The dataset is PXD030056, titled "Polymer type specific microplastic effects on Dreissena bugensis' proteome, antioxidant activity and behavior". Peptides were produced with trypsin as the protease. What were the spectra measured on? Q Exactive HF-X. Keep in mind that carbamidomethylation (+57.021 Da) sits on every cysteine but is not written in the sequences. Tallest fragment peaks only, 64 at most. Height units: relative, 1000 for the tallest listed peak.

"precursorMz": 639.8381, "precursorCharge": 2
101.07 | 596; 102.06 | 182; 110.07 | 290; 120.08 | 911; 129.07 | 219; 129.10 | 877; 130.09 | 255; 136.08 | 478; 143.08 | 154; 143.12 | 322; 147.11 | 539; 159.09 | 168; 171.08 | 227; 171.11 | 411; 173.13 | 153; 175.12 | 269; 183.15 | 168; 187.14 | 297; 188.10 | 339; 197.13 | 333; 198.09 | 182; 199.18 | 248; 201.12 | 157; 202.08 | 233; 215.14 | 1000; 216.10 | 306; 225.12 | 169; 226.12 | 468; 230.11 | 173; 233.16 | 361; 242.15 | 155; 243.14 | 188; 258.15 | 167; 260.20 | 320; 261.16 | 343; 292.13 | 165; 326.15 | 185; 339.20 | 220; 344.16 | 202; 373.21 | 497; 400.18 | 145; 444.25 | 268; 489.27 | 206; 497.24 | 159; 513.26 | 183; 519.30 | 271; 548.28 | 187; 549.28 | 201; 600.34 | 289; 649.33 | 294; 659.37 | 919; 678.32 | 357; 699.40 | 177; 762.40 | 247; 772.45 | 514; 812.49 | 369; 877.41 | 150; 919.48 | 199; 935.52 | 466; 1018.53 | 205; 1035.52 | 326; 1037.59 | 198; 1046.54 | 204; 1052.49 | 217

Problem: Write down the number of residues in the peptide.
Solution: Number of residues: 11.

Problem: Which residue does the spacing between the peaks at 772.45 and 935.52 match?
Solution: The gap equals 163.07 and corresponds to tyrosine (Y), which has a residue mass of 163.06.

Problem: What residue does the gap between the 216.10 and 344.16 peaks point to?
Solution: A residue mass of 128.06, that of glutamine (Q), matches the observed gap of 128.06.

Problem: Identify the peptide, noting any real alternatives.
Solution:
  NTQYIGLNDLK - very strong, 99%

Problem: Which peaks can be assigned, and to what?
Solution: [(101.07, "immonium Q"), (129.10, "y1-H2O"), (130.09, "y1-NH3"), (136.08, "immonium Y"), (147.11, "y1"), (188.10, "a2"), (198.09, "b2-H2O"), (216.10, "b2"), (260.20, "y2"), (326.15, "b3-H2O"), (344.16, "b3"), (400.18, "internal-GLND"), (489.27, "y4"), (659.37, "y6"), (772.45, "y7"), (935.52, "y8")]
Apparently also in the isolation window: GLAPQLVGVAPEK (2+, m/z 639.87): b2 171.11, b3 242.15, b4 339.20, y3 373.21, y6 600.34, y7 699.40, y8 812.49